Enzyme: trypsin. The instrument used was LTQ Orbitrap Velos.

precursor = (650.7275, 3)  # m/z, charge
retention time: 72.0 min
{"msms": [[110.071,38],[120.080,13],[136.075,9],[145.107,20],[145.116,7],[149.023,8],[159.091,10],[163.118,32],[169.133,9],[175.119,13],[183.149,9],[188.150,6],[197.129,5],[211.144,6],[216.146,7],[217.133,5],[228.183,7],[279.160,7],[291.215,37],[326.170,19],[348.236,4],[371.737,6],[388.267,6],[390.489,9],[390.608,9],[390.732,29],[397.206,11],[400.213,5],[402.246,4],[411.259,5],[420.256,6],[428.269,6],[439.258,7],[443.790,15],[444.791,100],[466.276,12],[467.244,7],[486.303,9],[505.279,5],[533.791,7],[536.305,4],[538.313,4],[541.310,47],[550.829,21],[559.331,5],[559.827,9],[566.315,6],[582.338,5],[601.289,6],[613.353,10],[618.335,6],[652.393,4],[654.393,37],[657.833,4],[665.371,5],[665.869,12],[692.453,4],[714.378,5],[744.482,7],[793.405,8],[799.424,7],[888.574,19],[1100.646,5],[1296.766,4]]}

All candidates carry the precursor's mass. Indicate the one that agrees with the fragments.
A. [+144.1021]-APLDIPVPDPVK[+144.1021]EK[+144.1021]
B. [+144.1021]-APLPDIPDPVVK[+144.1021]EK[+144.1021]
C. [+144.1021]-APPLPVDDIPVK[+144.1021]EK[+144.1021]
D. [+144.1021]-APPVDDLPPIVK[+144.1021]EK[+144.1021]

[+144.1021]-APLDIPVPDPVK[+144.1021]EK[+144.1021] (A). The b and y ion matches total 11 for A, 4 for B, 6 for C and 4 for D.

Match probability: 99%
Peak identities: 188.150 [a_1], 216.146 [b_1], 291.215 [y_1], 326.170 [PLD internal], 402.246 [y_2-H2O], 420.256 [y_2], 439.258 [PLDI internal], 444.791 [y_5^2+], 536.305 [PLDIP internal], 541.310 [b_4], 550.829 [y_7^2+], 654.393 [b_5], 692.453 [y_3], 888.574 [y_5], 1100.646 [y_7], 1296.766 [y_9]